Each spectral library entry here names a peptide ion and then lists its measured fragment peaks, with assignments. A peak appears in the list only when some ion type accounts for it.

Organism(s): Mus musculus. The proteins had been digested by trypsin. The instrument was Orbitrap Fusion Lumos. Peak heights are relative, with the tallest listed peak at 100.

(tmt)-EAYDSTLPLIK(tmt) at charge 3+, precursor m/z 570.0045
136.0760 | 37 [imm(Y)]
183.1495 | 45 [internal LP-CO]
211.1445 | 24 [internal LP]
230.1706 | 46 [tag ion]
331.2186 | 7 [a1]
350.2523 | 8 [y4++]
359.2136 | 17 [b1]
376.2764 | 100 [y1]
402.2557 | 6 [a2]
430.2505 | 32 [b2]
489.3607 | 82 [y2]
565.3192 | 5 [a3]
593.3141 | 26 [b3]
602.4448 | 35 [y3]
699.4976 | 66 [y4]
708.3412 | 57 [b4]
767.3779 | 5 [a5]
777.3627 | 19 [b5-H2O]
795.3732 | 31 [b5]
868.4257 | 21 [a6]
878.4101 | 45 [b6-H2O]
896.4208 | 34 [b6]
981.5145 | 6 [a7]
991.4943 | 4 [b7-H2O]
1009.5048 | 6 [b7]
Match confidence: confident, 99%

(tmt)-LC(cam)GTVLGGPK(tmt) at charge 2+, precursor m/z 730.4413
133.0431 | 2 [imm(C(cam))]
218.0598 | 2 [internal C(cam)G]
230.1706 | 100 [tag ion]
301.0972 | 2 [internal C(cam)GT-H2O]
315.2603 | 15 [a1]
319.1081 | 3 [internal C(cam)GT]
343.2551 | 18 [b1]
376.2768 | 15 [y1]
473.3297 | 20 [y2]
475.2910 | 4 [a2]
503.2864 | 9 [b2]
530.3514 | 14 [y3]
560.3082 | 6 [b3]
587.3731 | 31 [y4]
633.3613 | 12 [a4]
643.3460 | 4 [b4-H2O]
661.3561 | 25 [b4]
700.4578 | 16 [y5]
732.4297 | 11 [a5]
742.4142 | 4 [b5-H2O]
760.4248 | 23 [b5]
799.5258 | 5 [y6]
873.5089 | 15 [b6]
900.5719 | 2 [y7]
930.5302 | 9 [b7]
957.5955 | 5 [y8]
987.5509 | 7 [b8]
1117.6262 | 7 [y9]
Match confidence: confident, 99%

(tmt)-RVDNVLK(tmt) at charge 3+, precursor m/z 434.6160
193.6396 | 20 [b1++]
230.1707 | 75 [tag ion]
300.6876 | 100 [b3++]
349.1959 | 7 [b4-NH3++]
357.7092 | 25 [b4++]
376.2766 | 73 [y1]
386.2727 | 4 [b1]
407.2436 | 7 [b5++]
468.3141 | 12 [b2-NH3]
489.3609 | 45 [y2]
583.3413 | 34 [b3-NH3]
588.4292 | 5 [y3]
600.3677 | 12 [b3]
697.3845 | 28 [b4-NH3]
702.4723 | 9 [y4]
714.4109 | 16 [b4]
785.4852 | 12 [a5]
796.4531 | 6 [b5-NH3]
813.4802 | 5 [b5]
Match confidence: confident, 99%

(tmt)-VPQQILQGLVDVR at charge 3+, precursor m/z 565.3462
158.0927 | 6 [y1-NH3]
175.1193 | 28 [y1]
186.0876 | 4 [internal QG]
226.1190 | 11 [internal PQ]
230.1706 | 49 [tag ion]
257.1613 | 10 [y2-NH3]
274.1879 | 100 [y2]
299.1720 | 7 [internal LQG]
301.2443 | 21 [a1]
329.2394 | 88 [b1]
354.1779 | 13 [internal PQQ]
372.1888 | 3 [y3-NH3]
384.7217 | 4 [y7-H2O++]
389.2154 | 8 [y3]
488.2838 | 6 [y4]
526.3572 | 6 [a3]
554.3510 | 59 [b3]
654.4149 | 18 [a4]
658.3895 | 33 [y6]
682.4095 | 73 [b4]
767.4973 | 5 [a5]
769.4225 | 16 [y7-NH3]
786.4478 | 22 [y7]
795.4941 | 18 [b5]
899.5313 | 32 [y8]
1012.6156 | 6 [y9]
Match confidence: confident, 99%

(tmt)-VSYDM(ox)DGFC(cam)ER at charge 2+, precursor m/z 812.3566
120.0811 | 13 [imm(F)]
133.0432 | 8 [imm(C(cam))]
136.0760 | 9 [imm(Y)]
158.0923 | 5 [y1-NH3]
175.1193 | 29 [y1]
230.1706 | 100 [tag ion]
287.1355 | 4 [y2-NH3]
301.2444 | 19 [a1]
304.1618 | 5 [y2]
329.2392 | 13 [b1]
388.2767 | 5 [a2]
416.2712 | 15 [b2]
447.1663 | 10 [y3-NH3]
551.3414 | 9 [a3]
666.3684 | 4 [a4]
668.2836 | 42 [y5]
694.3630 | 20 [b4]
780.3548 | 15 [parent-CH4SO++]
783.3129 | 4 [y6]
866.3474 | 16 [y7-CH4SO]
892.4275 | 15 [b6-CH4SO]
949.4519 | 13 [b7-CH4SO]
981.3776 | 3 [y8-CH4SO]
1231.4705 | 5 [y10-CH4SO]
Match confidence: confident, 99%